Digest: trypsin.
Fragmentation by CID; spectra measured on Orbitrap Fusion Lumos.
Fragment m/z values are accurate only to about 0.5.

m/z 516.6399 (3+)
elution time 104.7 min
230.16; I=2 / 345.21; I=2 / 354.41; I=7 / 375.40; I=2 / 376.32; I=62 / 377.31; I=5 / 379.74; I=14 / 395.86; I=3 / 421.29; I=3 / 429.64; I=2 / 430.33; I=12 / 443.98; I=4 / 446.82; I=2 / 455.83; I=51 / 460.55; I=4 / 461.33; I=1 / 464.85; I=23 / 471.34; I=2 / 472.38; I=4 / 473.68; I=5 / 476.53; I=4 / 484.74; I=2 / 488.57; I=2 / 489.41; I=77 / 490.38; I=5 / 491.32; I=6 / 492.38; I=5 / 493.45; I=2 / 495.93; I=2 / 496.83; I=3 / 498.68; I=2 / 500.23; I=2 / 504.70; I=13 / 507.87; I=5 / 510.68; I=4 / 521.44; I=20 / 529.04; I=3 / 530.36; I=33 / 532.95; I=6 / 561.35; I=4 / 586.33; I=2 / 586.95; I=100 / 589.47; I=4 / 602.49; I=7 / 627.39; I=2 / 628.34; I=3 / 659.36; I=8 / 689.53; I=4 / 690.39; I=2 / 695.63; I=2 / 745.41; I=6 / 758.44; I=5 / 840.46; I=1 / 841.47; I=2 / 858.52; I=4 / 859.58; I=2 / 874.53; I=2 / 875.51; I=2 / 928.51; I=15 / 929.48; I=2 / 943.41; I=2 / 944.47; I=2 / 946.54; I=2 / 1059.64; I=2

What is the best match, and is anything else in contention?
[TMT6plex]-GDAGEVTSLLK[TMT6plex] (99%)

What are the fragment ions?
y1 376.32
y1 iso1 377.31
b6 2+ 379.74
y5 2+ 395.86
b7-H2O 2+ 421.29
b7 2+ 430.33
b8-H2O 2+ 464.85
y2-NH3 472.38
y2 489.41
y2 iso1 490.38
b9-H2O 2+ 521.44
b4 or b9 2+ 530.36
b10 2+ 586.95
y3 602.49
b5 659.36
y4 689.53
y4 iso1 690.39
b6 758.44
b7-H2O 841.47
b8-H2O 928.51
b8-H2O iso1 929.48
b8 946.54
b9 1059.64

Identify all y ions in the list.
y1, y2, y3, y4 and y5.

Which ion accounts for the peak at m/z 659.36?
mz=659.36; ion=b5; description=the first 5 residues (GDAGE), charge 1+

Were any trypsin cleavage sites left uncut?
Missed sites: 0.

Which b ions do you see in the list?
b5, b6, b7, b8, b9 and b10.